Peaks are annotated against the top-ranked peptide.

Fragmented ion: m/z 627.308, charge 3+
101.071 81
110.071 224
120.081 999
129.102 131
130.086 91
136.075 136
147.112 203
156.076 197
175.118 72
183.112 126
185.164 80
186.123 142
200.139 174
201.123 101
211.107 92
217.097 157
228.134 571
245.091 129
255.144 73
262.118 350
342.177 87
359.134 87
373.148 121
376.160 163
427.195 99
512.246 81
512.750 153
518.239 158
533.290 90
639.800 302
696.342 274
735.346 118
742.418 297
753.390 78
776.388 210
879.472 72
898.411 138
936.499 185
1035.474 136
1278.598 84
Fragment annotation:
- y1 +K, 147.112
- y5, 533.290
- y7 +SD, 735.346
- y8 +Y, 898.411
- y9 +H, 1035.474
- y9^2+, 518.239
- y12 +GSV, 1278.598
- y12^2+, 639.800
- y13^2+ +I, 696.342
- b2 +FN, 262.118
- b3 +N, 376.160
- y1-18, 129.102
- y1-17, 130.086
- b2-17, 245.091
- b3-17, 359.134
- internal TV-18, 183.112
- internal NL-28, 200.139
- internal TV, 201.123
- internal NL, 228.134
- internal NNL, 342.177
- imm(H), 110.071
- imm(F), 120.081
- imm(Y), 136.075
Proposed sequence: FNNLIGSVHYSDGETVK
Est. probability: 99%
Elemental formula: C83H126N22O28; Calculated monoisotopic mass: 1878.9112 Da; Explained intensity: 69%; Bonds covered: 9 of 16; Observed mass: 1878.902 Da; Order not shown by the fragments: F1-N2, G6-V8, S11-D12, G13-V16

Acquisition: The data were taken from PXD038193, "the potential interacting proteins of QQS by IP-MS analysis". The sample was taken from Arabidopsis thaliana. The digesting enzyme was trypsin. Instrument: LTQ; fragmentation: HCD.